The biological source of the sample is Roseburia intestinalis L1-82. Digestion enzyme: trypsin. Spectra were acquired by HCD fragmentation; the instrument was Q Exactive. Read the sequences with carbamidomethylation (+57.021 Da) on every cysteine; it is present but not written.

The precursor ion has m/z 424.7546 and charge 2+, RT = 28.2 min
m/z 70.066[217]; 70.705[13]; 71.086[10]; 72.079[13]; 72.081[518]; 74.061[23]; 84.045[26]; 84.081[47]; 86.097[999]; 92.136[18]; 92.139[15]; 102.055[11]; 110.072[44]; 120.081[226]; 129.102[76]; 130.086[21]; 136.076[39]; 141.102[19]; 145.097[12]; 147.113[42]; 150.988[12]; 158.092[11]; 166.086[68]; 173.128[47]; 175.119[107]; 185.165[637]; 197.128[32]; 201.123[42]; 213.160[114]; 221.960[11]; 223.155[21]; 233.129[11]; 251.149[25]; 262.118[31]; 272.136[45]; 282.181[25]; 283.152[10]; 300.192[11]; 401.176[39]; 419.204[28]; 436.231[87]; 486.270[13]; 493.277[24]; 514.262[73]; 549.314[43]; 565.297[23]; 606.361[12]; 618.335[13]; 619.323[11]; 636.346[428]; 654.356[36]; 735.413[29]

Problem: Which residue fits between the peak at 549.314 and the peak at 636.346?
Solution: A residue mass of 87.032, that of serine (S), matches the observed gap of 87.032.

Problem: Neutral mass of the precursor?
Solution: The value is 847.495 Da, the product of (m/z − 1.00728) and 2.

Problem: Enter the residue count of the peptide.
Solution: It has 7 residues.

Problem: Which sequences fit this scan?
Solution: LVSIFNR (0.99)

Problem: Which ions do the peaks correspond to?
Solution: 72.081 [imm. V], 86.097 [imm. L/I], 120.081 [imm. F], 158.092 [y1-NH3], 173.128 [int. SI-CO], 175.119 [y1], 185.165 [a2], 201.123 [int. SI], 213.160 [b2], 262.118 [int. FN], 272.136 [y2-NH3], 282.181 [b3-H2O], 300.192 [b3], 419.204 [y3-NH3], 436.231 [y3], 549.314 [y4], 618.335 [y5-H2O], 619.323 [y5-NH3], 636.346 [y5], 735.413 [y6]

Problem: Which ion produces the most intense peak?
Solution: The peak at m/z 86.097 comes from imm. L/I, that is, the immonium ion of leucine or isoleucine.